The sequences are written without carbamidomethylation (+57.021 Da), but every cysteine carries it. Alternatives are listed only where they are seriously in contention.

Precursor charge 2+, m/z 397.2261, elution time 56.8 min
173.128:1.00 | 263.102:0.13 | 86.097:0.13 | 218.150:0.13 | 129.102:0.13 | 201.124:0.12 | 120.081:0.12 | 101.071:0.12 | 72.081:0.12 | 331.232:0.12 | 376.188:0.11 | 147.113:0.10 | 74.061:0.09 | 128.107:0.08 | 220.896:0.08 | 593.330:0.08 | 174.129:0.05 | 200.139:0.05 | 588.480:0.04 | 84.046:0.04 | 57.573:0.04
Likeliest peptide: TVFDLAK, strong, 95%
Theoretical neutral mass: 792.4382 Da; Mass error: -0.6 ppm; Bonds covered: 4 of 6; Taxon: Streptococcus pneumoniae; Order taken from the database: T1-V2, F3-D4
Identified fragments: 147.113 = y1 +K | 218.150 = y2 +A | 331.232 = y3 +L | 593.330 = y5 +FD | 201.124 = b2 +TV | 129.102 = y1-H2O | 200.139 = y2-H2O | 74.061 = a1 | 173.128 = a2 | 263.102 = int. FD | 376.188 = int. FDL | 72.081 = immonium V | 86.097 = immonium L/I | 120.081 = immonium F

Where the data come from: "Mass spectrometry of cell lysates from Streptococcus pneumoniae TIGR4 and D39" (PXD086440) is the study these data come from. The study covers Streptococcus pneumoniae TIGR4 and Streptococcus pneumoniae D39. Cell lysates of Streptococcus pneumoniae strains TIGR4, a TIGR4 prp deletion mutant and D39 were fractionated by size-exclusion chromatography to identify an unknown protease. Protein bands from SDS-PAGE of the collected fractions were excised and identified by LC-MS/MS. Protease for the digest: trypsin. These spectra were measured on Q Exactive HF.